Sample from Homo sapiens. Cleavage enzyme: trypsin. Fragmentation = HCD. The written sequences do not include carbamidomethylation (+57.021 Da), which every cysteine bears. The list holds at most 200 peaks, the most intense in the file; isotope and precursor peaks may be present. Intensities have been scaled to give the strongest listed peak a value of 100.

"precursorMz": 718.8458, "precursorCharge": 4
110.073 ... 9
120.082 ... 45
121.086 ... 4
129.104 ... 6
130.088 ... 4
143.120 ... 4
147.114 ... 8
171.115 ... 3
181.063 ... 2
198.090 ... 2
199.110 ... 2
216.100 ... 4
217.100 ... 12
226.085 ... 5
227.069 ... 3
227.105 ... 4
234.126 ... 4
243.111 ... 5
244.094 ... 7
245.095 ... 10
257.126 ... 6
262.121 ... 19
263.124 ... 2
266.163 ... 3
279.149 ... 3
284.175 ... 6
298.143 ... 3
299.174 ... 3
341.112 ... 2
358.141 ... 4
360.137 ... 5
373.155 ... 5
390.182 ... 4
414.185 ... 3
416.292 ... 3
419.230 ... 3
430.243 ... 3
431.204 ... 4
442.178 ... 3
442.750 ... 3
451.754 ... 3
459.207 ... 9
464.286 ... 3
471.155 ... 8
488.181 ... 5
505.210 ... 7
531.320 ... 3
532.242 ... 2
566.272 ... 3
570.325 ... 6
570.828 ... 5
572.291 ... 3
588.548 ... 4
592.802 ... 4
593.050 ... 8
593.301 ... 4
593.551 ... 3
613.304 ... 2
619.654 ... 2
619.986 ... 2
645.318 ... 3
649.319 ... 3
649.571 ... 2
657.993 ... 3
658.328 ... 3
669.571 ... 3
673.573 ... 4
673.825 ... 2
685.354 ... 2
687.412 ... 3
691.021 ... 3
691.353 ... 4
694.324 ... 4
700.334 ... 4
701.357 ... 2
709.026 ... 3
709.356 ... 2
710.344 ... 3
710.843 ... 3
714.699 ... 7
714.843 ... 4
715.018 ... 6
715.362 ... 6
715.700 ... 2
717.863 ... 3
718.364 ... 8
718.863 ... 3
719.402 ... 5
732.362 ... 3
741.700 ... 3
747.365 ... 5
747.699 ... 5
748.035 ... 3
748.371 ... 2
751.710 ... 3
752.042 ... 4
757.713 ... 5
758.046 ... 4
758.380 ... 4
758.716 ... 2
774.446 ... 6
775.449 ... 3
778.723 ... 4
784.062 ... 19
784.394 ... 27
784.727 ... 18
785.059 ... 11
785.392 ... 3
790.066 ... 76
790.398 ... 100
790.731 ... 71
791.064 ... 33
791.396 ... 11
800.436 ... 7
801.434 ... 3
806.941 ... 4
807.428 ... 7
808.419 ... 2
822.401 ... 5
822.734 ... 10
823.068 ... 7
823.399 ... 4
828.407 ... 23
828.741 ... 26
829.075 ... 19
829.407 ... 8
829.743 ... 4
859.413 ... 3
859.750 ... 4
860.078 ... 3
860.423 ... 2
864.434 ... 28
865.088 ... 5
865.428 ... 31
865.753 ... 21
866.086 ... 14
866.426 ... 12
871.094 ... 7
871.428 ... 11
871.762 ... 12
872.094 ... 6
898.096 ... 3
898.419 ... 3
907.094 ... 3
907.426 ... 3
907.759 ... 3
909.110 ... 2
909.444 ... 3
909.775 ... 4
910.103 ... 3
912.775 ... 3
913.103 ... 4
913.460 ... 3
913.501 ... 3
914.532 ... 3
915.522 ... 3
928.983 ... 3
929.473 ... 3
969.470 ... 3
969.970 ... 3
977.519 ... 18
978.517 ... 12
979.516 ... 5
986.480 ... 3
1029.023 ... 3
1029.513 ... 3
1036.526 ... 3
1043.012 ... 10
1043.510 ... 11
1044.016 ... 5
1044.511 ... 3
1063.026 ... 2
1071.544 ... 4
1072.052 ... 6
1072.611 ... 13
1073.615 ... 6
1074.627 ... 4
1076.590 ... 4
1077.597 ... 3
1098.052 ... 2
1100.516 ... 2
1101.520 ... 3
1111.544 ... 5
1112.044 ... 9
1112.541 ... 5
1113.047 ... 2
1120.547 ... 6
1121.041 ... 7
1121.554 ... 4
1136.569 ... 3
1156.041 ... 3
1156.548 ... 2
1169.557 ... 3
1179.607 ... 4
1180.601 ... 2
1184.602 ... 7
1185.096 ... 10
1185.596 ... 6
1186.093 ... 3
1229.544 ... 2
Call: FNQDPEAVDEDRSTEPDRLQVFHK (99%)
Mods: none
Molecular formula: C123H186N36O44
Bonds covered: 14 of 23
Organism: Homo sapiens
Annotation: 110.073 -> imm. H | 120.082 -> imm. F | 121.086 -> imm. F M+1 | 129.104 -> y(1)-H2O | 130.088 -> y(1)-NH3 | 143.120 -> internal AV-CO | 147.114 -> y(1) | 171.115 -> internal AV | 199.110 -> internal PE-CO | 216.100 -> internal QD-CO | 227.105 -> internal PE | 234.126 -> a(2) | 243.111 -> internal NQ | 244.094 -> internal QD | 245.095 -> b(2)-NH3 | 262.121 -> b(2) | 263.124 -> b(2) M+1 | 266.163 -> y(2)-H2O | 284.175 -> y(2) | 298.143 -> internal PEA | 358.141 -> internal NQD | 373.155 -> b(3)-NH3 | 390.182 -> b(3) | 464.286 -> y(7)++ | 488.181 -> b(4)-NH3 | 505.210 -> b(4) | 570.325 -> y(9)++ | 570.828 -> y(9)++ M+1 | 619.654 -> y(15)+++ | 619.986 -> y(15)+++ M+1 | 657.993 -> y(16)+++ | 658.328 -> y(16)+++ M+1 | 691.021 -> y(17)+++ | 691.353 -> y(17)+++ M+1 | 714.699 -> y(18)+++ | 757.713 -> y(19)+++ | 758.046 -> y(19)+++ M+1 | 758.380 -> y(19)+++ M+2 | 758.716 -> y(19)+++ M+3 | 790.066 -> y(20)+++ | 790.398 -> y(20)+++ M+1 | 790.731 -> y(20)+++ M+2 | 791.064 -> y(20)+++ M+3 | 806.941 -> y(13)++ | 828.407 -> y(21)+++ | 828.741 -> y(21)+++ M+1 | 829.075 -> y(21)+++ M+2 | 829.407 -> y(21)+++ M+3 | 871.094 -> y(22)+++ | 871.428 -> y(22)+++ M+1 | 871.762 -> y(22)+++ M+2 | 872.094 -> y(22)+++ M+3 | 909.110 -> y(23)+++ | 909.444 -> y(23)+++ M+1 | 909.775 -> y(23)+++ M+2 | 910.103 -> y(23)+++ M+3 | 928.983 -> y(15)++ | 1063.026 -> y(18)-NH3++ | 1071.544 -> y(18)++ | 1072.052 -> y(18)++ M+1 | 1184.602 -> y(20)++ | 1185.096 -> y(20)++ M+1 | 1185.596 -> y(20)++ M+2 | 1186.093 -> y(20)++ M+3